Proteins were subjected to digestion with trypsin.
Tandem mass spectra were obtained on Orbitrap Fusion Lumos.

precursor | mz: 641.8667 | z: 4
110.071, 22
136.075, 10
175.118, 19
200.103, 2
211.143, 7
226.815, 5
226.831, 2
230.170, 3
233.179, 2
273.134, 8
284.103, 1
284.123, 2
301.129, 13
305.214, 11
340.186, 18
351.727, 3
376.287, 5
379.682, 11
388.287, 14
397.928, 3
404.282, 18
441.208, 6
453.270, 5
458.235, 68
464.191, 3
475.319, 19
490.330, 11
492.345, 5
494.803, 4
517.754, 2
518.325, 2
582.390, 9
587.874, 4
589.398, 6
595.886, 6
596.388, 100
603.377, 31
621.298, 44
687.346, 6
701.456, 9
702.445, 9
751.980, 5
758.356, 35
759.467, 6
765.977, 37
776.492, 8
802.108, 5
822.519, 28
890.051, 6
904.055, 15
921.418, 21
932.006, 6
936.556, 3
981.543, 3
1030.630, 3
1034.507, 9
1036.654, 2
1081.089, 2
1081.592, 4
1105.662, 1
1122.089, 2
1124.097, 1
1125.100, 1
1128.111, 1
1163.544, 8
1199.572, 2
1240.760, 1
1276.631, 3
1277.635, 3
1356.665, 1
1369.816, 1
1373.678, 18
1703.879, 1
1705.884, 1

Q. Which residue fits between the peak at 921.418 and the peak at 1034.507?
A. For a gap of 113.089, the match is leucine or isoleucine (L/I), with residue mass 113.084.

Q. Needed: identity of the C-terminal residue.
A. Arginine (R)

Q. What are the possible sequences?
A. [TMTpro]-VAQVGK[TMTpro]PLELYHYPADR (confidence 99%)

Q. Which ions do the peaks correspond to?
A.
immonium H: 110.071
immonium Y: 136.075
y1+: 175.118
AQ internal: 200.103
PL internal: 211.143
YH-CO internal: 273.134
PAD internal: 284.123
YH internal: 301.129
intact tag: 305.214
PLE internal: 340.186
a1+: 376.287
y6++: 379.682
b1+: 404.282
y4-NH3+: 441.208
PLEL internal: 453.270
y4+: 458.235
YHY internal: 464.191
b2+: 475.319
GK[TMTpro] internal: 490.330
y8++: 517.754
b6-NH3++: 587.874
VGK[TMTpro] internal: 589.398
b6++: 596.388
b3+: 603.377
y5+: 621.298
y11++: 687.346
b8++: 701.456
b4+: 702.445
y6+: 758.356
b5+: 759.467
b9++: 765.977
b10++: 822.519
b11++: 904.055
y7+: 921.418
y13++: 932.006
y14++: 981.543
y8+: 1034.507
y16++: 1081.089
y16++ isotope: 1081.592
y9+: 1163.544
y10+: 1276.631
y10+ isotope: 1277.635
y11-NH3+: 1356.665
y11+: 1373.678

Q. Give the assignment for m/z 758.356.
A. At m/z 758.356: y6+, corresponding to the last 6 residues (HYPADR), charge 1+.

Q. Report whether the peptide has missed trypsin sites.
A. None were missed.

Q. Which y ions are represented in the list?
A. y1, y4, y5, y6, y7, y8, y9, y10, y11, y13, y14 and y16.

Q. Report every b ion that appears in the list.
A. b1, b2, b3, b4, b5, b6, b8, b9, b10 and b11.